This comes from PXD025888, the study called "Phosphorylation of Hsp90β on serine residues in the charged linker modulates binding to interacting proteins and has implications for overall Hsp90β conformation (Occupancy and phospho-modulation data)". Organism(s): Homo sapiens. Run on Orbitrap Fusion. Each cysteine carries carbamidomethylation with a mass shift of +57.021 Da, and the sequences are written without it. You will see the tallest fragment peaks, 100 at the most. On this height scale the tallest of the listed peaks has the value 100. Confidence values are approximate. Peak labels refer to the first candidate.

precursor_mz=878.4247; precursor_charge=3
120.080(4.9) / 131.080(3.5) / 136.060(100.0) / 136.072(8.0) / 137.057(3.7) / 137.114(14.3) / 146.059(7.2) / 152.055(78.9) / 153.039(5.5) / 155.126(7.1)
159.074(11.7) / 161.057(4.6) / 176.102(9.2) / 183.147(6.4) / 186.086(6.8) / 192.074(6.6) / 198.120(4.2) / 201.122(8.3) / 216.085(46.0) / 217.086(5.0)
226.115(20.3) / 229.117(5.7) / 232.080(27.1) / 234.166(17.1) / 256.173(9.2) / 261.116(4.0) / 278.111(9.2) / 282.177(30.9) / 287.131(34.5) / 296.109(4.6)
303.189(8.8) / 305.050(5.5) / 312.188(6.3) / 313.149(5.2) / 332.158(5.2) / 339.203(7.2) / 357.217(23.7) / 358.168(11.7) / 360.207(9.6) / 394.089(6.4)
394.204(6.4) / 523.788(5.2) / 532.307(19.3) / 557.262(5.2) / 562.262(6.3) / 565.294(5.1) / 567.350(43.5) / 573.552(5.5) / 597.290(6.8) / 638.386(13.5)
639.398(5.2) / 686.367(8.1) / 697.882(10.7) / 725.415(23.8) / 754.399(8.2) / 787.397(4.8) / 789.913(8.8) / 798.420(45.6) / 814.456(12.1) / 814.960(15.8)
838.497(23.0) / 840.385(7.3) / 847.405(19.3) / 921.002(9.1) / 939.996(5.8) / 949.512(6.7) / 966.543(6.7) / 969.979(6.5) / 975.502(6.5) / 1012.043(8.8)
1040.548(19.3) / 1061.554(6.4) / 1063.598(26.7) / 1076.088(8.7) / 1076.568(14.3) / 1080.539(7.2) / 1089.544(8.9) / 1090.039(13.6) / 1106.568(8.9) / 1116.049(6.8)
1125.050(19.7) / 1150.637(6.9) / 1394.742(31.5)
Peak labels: 155.13 y1 +K(+8) | 256.17 y2 +T | 357.22 y3 +T | 567.35 y5 +PI | 638.39 y6 +A | 725.42 y7 +S | 838.50 y8 +L | 966.54 y9 +Q | 1063.60 y10 +P | 532.31 y10++ | 1150.64 y11 +S | 1394.74 y13 +PF | 697.88 y13++ | 814.46 y15++ +PK(+8) | 969.98 y18++ +SGS(ph) | 159.07 b2 +TG | 287.13 b3 +Q | 358.17 b4 +A | 137.11 y1-H2O | 339.20 y3-H2O | 523.79 y10-NH3++ | 921.00 y18-H3PO4++ | 1089.54 y21-H3PO4++ | 1125.05 y22-H3PO4++ | 597.29 b7-H3PO4 | 1090.04 b22-H3PO4++ | 131.08 a2 | 282.18 int API | 312.19 int PIT | 313.15 int SPQ | 332.16 int PFS | 557.26 int PFSPQ | 639.40 y6 isotope | 814.96 y15++ isotope
Peptide call: TGQAGS(ph)LSGS(ph)PK(+8)PFSPQLSAPITTK(+8)
Probability correct: 0.60
Other possibilities: TGQAGS(ph)LS(ph)GSPK(+8)PFSPQLSAPITTK(+8) (prob. 0.35)
From protein: MYND-type zinc finger-containing chromatin reader ZMYND8 (ZMYND8, Q9ULU4)
Species: Homo sapiens
Precursor neutral mass: 2632.252 Da